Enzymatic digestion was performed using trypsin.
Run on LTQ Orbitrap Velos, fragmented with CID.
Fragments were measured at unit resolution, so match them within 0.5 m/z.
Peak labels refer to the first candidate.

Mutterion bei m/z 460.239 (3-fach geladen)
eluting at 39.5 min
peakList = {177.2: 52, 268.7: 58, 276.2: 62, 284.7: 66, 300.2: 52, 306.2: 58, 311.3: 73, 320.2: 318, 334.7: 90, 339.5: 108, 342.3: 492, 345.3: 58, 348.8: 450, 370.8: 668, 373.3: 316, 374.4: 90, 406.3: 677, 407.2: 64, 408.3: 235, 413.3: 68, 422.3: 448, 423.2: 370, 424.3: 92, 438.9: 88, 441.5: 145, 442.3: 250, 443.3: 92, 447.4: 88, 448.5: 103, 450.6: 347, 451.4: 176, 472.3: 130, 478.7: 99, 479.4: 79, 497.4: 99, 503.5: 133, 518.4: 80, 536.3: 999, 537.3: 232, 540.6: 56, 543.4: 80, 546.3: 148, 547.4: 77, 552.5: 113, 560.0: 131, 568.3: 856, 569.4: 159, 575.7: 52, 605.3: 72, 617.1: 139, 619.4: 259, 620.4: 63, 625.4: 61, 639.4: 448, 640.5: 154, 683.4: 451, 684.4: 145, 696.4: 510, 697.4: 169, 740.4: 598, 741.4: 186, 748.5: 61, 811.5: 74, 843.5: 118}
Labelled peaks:
* 276.2 = y2 +EK
* 423.2 = y3 +M(+15.99)
* 536.3 = y4 +L
* 268.7 = y4++
* 683.4 = y5 +F
* 342.3 = y5++
* 740.4 = y6 +G
* 370.8 = y6++
* 811.5 = y7 +A
* 406.3 = y7++
* 497.4 = b5
* 568.3 = b6 +A
* 284.7 = b6++
* 639.4 = b7 +A
* 320.2 = b7++
* 696.4 = b8 +G
* 348.8 = b8++
* 843.5 = b9 +F
* 422.3 = b9++
* 478.7 = b10++ +L
* 552.5 = b11++ +M(+15.99)
* 617.1 = b12++ +E
* 311.3 = b7-H2O++
* 413.3 = b9-H2O++
* 543.4 = b11-H2O++
* 424.3 = y3 isotope
* 537.3 = y4 isotope
* 569.4 = b6 isotope
* 640.5 = b7 isotope
* 684.4 = y5 isotope
* 697.4 = b8 isotope
* 741.4 = y6 isotope
Best hit: DGKPVAAGFLM(+15.99)EK
Assignment confidence: 0.99
PTMs: oxidation on M11; Chemical formula: C61H99N15O19S; Matched intensity: 71%; Cleavages seen: 8 of 12; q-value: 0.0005; Precursor neutral mass: 1377.695 Da